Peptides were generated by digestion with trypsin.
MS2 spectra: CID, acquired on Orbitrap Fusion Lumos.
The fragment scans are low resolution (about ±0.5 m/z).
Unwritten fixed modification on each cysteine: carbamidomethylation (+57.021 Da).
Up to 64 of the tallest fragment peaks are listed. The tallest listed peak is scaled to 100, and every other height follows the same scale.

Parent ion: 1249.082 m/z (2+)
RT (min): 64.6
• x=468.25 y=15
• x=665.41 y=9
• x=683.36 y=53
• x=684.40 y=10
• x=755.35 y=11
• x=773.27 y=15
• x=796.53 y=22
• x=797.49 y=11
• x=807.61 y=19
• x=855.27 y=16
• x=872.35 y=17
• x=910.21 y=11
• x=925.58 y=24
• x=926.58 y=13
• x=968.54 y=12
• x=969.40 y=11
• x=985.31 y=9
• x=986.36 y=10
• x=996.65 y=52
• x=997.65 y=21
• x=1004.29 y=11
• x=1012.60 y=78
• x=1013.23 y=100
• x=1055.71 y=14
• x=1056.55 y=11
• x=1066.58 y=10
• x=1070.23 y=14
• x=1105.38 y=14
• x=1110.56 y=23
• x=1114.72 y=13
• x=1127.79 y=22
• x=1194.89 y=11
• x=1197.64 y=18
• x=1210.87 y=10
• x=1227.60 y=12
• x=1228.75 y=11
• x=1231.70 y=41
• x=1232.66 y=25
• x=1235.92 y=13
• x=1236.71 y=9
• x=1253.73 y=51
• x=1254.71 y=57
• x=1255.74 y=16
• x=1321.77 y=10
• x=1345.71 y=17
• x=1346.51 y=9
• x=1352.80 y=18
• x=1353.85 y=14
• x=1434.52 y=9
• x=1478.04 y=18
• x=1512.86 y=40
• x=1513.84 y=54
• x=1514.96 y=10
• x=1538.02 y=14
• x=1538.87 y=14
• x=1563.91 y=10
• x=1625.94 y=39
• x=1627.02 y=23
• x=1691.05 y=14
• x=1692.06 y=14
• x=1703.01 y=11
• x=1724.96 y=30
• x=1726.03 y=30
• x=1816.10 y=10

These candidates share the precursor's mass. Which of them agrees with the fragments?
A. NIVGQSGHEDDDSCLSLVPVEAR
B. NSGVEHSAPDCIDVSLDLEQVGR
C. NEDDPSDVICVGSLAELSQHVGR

Selected: C, NEDDPSDVICVGSLAELSQHVGR. For the b and y ions, the match counts are 3 for A, 1 for B and 16 for C.

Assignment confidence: firm
What each peak is:
- 468.25: y4
- 665.41: y6-H2O
- 683.36: y6
- 684.40: y6 M+1
- 755.35: b7-H2O
- 773.27: b7
- 796.53: y7
- 797.49: y7 M+1
- 872.35: b8
- 925.58: y8
- 926.58: y8 M+1
- 968.54: b9-NH3
- 996.65: y9
- 997.65: y9 M+1
- 1012.60: y19^2+
- 1070.23: y20^2+
- 1127.79: y21^2+
- 1227.60: b11-NH3
- 1228.75: b11-NH3 M+1
- 1253.73: y12
- 1352.80: y13
- 1353.85: y13 M+1
- 1512.86: y14
- 1625.94: y15
- 1627.02: y15 M+1
- 1724.96: y16
- 1726.03: y16 M+1